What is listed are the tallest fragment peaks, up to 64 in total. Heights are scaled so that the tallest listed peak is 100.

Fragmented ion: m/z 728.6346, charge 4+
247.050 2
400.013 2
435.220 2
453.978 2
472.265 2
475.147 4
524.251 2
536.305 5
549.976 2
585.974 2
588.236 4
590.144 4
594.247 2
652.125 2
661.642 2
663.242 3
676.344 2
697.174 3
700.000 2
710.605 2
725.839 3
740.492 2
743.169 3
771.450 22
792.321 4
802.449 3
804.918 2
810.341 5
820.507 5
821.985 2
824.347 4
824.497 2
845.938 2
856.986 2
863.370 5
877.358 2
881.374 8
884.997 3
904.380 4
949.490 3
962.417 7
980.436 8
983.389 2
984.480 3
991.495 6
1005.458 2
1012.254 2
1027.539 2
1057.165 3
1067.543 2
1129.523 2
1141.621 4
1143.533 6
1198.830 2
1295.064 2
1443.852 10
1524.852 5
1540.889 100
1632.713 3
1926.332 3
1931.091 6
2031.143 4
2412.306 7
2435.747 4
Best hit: DM(ox)ETIGFAVYEVPPELVGQPAVHLKR (90%)
Mods: oxidation on M2
Molecular formula: C132H207N33O39S
Calculated mass: 2910.4950 Da
Error: +4.9 ppm
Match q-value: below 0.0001
Species: Homo sapiens
Order not shown by the fragments: D1-F7, E11-V12, P14-Q19, P20-R26
Peak identities: 820.507 is y7, 1443.852 is y13, 1540.889 is y14, 884.997 is y16^2, 2031.143 is y18, 810.341 is b7, 881.374 is b8, 980.436 is b9, 475.147 is b4-H2O, 588.236 is b5-H2O, 792.321 is b7-H2O, 863.370 is b8-H2O, 962.417 is b9-H2O, 536.305 is internal PPELV

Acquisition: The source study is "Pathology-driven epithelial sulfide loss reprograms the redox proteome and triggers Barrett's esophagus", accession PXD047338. Sample species: Homo sapiens. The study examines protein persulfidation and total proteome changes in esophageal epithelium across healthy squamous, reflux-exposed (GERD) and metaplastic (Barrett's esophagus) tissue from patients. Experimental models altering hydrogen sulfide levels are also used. Conditions of this sample: material: esophageal biopsy. Enzymatic digestion was performed using trypsin. The peptides were measured on timsTOF Pro 2.